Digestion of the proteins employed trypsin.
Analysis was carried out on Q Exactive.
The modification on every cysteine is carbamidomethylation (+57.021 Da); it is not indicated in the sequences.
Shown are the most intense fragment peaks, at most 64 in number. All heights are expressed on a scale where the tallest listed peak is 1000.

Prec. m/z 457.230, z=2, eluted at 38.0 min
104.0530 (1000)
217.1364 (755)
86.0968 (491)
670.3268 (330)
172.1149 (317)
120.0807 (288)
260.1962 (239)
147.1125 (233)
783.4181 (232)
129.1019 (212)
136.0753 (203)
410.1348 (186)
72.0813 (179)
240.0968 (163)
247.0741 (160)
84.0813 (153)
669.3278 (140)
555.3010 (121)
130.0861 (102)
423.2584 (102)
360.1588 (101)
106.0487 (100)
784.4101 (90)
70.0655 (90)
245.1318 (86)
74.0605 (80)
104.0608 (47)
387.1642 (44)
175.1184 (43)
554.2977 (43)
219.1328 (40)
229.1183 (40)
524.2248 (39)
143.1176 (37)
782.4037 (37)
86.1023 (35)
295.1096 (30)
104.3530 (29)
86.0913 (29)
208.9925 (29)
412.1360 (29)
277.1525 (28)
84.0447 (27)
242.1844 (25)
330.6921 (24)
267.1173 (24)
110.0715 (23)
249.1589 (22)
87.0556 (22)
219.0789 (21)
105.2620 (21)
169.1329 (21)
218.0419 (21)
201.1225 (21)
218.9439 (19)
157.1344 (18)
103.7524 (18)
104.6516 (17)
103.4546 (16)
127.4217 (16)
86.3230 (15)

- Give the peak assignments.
  84.0813 Imm-K-17; 86.0968 Imm-L/I; 104.0530 Imm-M; 129.1019 y1-18; 130.0861 y1-17; 136.0753 Imm-Y; 147.1125 y1; 201.1225 int. LD-28; 217.1364 a2; 219.0789 int. DM-28; 229.1183 int. LD; 242.1844 y2-18; 245.1318 b2; 247.0741 int. DM; 249.1589 int. YL-28; 260.1962 y2; 267.1173 int. MY-28; 277.1525 int. YL; 295.1096 int. MY; 360.1588 b3; 410.1348 int. DMY; 423.2584 y3; 554.2977 y4; 669.3278 y5; 782.4037 y6

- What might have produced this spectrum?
  MLDMYLK [99%]